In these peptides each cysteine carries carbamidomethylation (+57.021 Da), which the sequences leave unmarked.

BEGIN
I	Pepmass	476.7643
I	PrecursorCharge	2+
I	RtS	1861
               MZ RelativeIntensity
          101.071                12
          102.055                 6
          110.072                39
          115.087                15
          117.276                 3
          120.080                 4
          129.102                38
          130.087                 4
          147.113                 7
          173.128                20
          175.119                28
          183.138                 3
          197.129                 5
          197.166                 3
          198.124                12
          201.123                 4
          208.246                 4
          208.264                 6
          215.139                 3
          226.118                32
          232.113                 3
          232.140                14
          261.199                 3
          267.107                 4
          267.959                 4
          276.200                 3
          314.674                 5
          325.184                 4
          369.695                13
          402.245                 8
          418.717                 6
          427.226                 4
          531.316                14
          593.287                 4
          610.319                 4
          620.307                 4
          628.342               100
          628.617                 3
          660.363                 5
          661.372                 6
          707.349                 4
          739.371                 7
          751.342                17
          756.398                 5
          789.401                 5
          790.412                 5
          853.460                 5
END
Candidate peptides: {"VPQPEGLGR": 0.99}
PTMs: none | Monoisotopic mass: 951.5138 Da | Mass error: +0.3 ppm | Bonds covered: 6 of 8 | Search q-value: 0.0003 | From protein: Isoform 4 of Plectin (PLEC, Q15149-4) | Stretches of unproven order: P4-E5, G6-L7
Fragment matches:
ion	m/z
imm Q	101.071
imm E	102.055
y1	175.119
b2	197.129
int(PQ-CO)	198.124
int(PQ)	226.118
y2	232.140
y6++	314.674
b3	325.184
y7-H2O++	369.695
y4	402.245
y8-NH3++	418.717
y8++	427.226
y6-H2O	610.319
y6	628.342
y7-NH3	739.371
y7	756.398
y8	853.460

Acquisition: Sample from Homo sapiens. Digest: trypsin. Tandem mass spectra were obtained on Q Exactive HF.